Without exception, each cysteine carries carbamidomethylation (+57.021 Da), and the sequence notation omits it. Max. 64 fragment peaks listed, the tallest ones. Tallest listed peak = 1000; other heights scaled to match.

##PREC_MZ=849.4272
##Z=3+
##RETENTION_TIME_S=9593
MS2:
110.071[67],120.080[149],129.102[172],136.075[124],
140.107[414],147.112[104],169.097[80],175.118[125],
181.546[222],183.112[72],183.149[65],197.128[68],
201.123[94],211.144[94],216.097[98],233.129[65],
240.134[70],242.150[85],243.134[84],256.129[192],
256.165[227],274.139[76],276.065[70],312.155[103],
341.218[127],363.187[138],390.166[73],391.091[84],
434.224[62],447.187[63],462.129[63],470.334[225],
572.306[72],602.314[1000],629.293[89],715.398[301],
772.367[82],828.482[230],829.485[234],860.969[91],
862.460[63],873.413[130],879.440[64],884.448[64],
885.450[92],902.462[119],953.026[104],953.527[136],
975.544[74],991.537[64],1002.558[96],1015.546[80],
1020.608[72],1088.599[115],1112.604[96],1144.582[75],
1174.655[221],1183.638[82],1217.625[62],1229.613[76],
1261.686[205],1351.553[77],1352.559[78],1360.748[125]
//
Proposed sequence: AK(prop)PYEGSILEADCDILIPAASEK - high, 90%
Molecular formula: C112H180N26O39S
Calculated mass: 2545.2622 Da
Precursor mass error: -0.9 ppm
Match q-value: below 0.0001
Source protein: Glutamate dehydrogenase 1, mitochondrial (GLUD1, P00367)
Protein positions: 364-386
Order not fixed by the main ion series: A1-K2, P3-I8, A11-I15, P18-A19, S21-E22
Assignments: [(129.10, "y1-H2O"), (136.08, "immonium Y"), (147.11, "y1"), (240.13, "int. PAA"), (256.17, "b2"), (363.19, "y3"), (390.17, "int. PYE"), (391.09, "int. DCD"), (434.22, "y4"), (447.19, "int. PYEG"), (462.13, "int. ADCD"), (602.31, "y6"), (715.40, "y7"), (828.48, "y8"), (829.49, "y8 13C"), (884.45, "b8-H2O"), (902.46, "b8"), (1015.55, "b9"), (1144.58, "b10"), (1229.61, "y22-NH3++")]

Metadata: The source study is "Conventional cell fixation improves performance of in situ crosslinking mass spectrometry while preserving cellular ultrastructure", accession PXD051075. Species listed for the study: Escherichia coli and Homo sapiens. Sample details: strain: A549; material: cells; treatment: 4% formaldehyde fixation; dose: 1 mM labeling reagent; time: 30 min labeling; medium: Ham's F-12K with 10% FBS. Protein digestion was performed with trypsin. How were the spectra acquired? On Orbitrap Eclipse, using HCD.